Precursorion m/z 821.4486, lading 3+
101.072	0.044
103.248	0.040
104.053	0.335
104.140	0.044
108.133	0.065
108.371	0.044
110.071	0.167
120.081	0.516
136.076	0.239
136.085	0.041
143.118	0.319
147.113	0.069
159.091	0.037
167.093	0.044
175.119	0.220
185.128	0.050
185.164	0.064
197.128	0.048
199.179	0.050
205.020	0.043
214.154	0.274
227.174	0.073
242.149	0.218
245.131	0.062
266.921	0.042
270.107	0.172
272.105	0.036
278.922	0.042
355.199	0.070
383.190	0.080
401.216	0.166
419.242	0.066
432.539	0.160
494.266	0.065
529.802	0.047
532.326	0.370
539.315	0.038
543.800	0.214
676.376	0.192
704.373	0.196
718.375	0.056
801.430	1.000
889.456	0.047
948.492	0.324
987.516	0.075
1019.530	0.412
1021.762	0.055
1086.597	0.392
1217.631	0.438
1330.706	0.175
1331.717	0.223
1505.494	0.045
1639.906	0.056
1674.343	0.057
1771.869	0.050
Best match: [Carbamidomethyl]-LASPIHPDVVMLIAFPGDILMR
Chance of being right: 50%
Runners-up: LASPIH[Carbamidomethyl]PDVVMLIAFPGDILMR (prob. 10%)
The site of the modification is ambiguous.
Identified fragments (first sequence):
101.072	0.044 <n/a>
103.248	0.040 <n/a>
104.053	0.335 <M immonium>
104.140	0.044 <n/a>
108.133	0.065 <n/a>
108.371	0.044 <n/a>
110.071	0.167 <H immonium>
120.081	0.516 <F immonium>
136.076	0.239 <n/a>
136.085	0.041 <n/a>
143.118	0.319 <a(1)>
147.113	0.069 <n/a>
159.091	0.037 <n/a>
167.093	0.044 <n/a>
175.119	0.220 <y(1)>
185.128	0.050 <int IA>
185.164	0.064 <n/a>
197.128	0.048 <n/a>
199.179	0.050 <int LI-CO>
205.020	0.043 <n/a>
214.154	0.274 <a(2)>
227.174	0.073 <int LI>
242.149	0.218 <b(2)>
245.131	0.062 <int ML>
266.921	0.042 <n/a>
270.107	0.172 <int PGD>
272.105	0.036 <n/a>
278.922	0.042 <n/a>
355.199	0.070 <n/a>
383.190	0.080 <int PGDI>
401.216	0.166 <y(7)²⁺>
419.242	0.066 <y(3)>
432.539	0.160 <n/a>
494.266	0.065 <b(9)²⁺>
529.802	0.047 <n/a>
532.326	0.370 <y(4)>
539.315	0.038 <b(5)>
543.800	0.214 <b(10)²⁺>
676.376	0.192 <b(6)>
704.373	0.196 <y(6)>
718.375	0.056 <n/a>
801.430	1.000 <y(7)>
889.456	0.047 <n/a>
948.492	0.324 <y(8)>
987.516	0.075 <b(9)>
1019.530	0.412 <y(9)>
1021.762	0.055 <n/a>
1086.597	0.392 <b(10)>
1217.631	0.438 <b(11)>
1330.706	0.175 <b(12)>
1331.717	0.223 <b(12) 13C>
1505.494	0.045 <n/a>
1639.906	0.056 <n/a>
1674.343	0.057 <n/a>
1771.869	0.050 <n/a>

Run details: The sample originates from Mus musculus. Experimental condition: strain: C57BL/6J; material: hippocampus; time: 7 days after status epilepticus induction. The protein sample was treated with trypsin for digestion. Instrument = Q Exactive.